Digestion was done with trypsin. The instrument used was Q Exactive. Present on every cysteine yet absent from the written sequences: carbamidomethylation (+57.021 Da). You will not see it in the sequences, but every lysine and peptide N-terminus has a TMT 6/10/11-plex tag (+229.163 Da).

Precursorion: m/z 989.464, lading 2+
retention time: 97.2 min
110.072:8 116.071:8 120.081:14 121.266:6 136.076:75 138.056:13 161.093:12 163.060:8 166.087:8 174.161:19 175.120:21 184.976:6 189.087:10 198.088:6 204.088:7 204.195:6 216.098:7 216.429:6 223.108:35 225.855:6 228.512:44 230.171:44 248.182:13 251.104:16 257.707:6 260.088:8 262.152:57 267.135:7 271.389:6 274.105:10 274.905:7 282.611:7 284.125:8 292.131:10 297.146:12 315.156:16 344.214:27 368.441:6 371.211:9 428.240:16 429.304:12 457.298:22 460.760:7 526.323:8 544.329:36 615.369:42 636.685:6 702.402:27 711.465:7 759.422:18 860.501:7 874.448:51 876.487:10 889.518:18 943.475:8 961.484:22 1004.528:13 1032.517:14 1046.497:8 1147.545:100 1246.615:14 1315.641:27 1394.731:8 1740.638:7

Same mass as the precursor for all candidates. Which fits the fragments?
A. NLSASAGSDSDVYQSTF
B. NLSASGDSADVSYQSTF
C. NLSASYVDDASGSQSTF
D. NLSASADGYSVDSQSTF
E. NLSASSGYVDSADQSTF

NLSASGDSADVSYQSTF, labeled B.

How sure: 0.99
Fragment annotation:
| m/z | ion |
|---|---|
| 1147.545 | b10 |
| 136.076 | imm. Y |
| 874.448 | b7 |
| 230.171 | tag ion |
| 615.369 | b4 |
| 544.329 | b3 |
| 223.108 | int SY-CO |
| 702.402 | b5 |
| 344.214 | b1 |
| 1315.641 | b12-H2O |
| 457.298 | b2 |
| 961.484 | b8 |
| 759.422 | b6 |
| 251.104 | int SY |
| 1246.615 | b11 |
| 120.081 | imm. F |
| 1032.517 | b9 |
| 1004.528 | a9 |
| 161.093 | int ST-CO |
| 429.304 | a2 |
| 292.131 | int YQ |
| 274.105 | int DSA |
| 189.087 | int ST |
| 526.323 | b3-H2O |
| 260.088 | int SGD |
| 943.475 | b8-H2O |
| 166.087 | y1 |
| 267.135 | y2 |
| 216.098 | int QS |
| 198.088 | int QS-H2O |